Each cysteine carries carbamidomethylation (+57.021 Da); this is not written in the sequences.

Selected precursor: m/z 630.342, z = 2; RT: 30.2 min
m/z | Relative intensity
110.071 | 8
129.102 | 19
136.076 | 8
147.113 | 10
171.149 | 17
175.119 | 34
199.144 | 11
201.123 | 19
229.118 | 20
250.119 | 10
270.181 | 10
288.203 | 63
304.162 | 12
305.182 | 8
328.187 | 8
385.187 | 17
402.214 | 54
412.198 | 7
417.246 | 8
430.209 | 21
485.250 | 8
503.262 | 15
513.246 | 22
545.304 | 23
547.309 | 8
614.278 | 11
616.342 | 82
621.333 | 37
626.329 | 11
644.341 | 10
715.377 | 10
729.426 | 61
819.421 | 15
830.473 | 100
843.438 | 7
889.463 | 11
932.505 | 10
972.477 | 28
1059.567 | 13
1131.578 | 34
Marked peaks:
- y1, 175.119
- y2, 288.203
- y3, 417.246
- y4, 545.304
- y5, 616.342
- y6, 729.426
- y7, 830.473
- y10, 1131.578
- b4, 430.209
- b6, 644.341
- b7, 715.377
- b8, 843.438
- b9, 972.477
- b4-H2O, 412.198
- b5-H2O, 513.246
- b6-H2O, 626.329
- a4, 402.214
- precursor-H2O^2+, 621.333
Call: KD[Dehydrated]GFTLAQEIR
Reliability: probable, 85%
Other contenders: anything else [outside chance, 15%]
Calculated mass: 1258.6670 Da
Explained intensity: 70%
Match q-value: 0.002
Order taken from the database: D2-F4

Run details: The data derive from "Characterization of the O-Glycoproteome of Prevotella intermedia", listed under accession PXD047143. The analysed material came from Prevotella intermedia ATCC 25611 = DSM 20706. Sample details: strain: ATCC 25611. Digestion was done with trypsin. The fragmentation method was HCD, and the measurements were made on Orbitrap Fusion Lumos.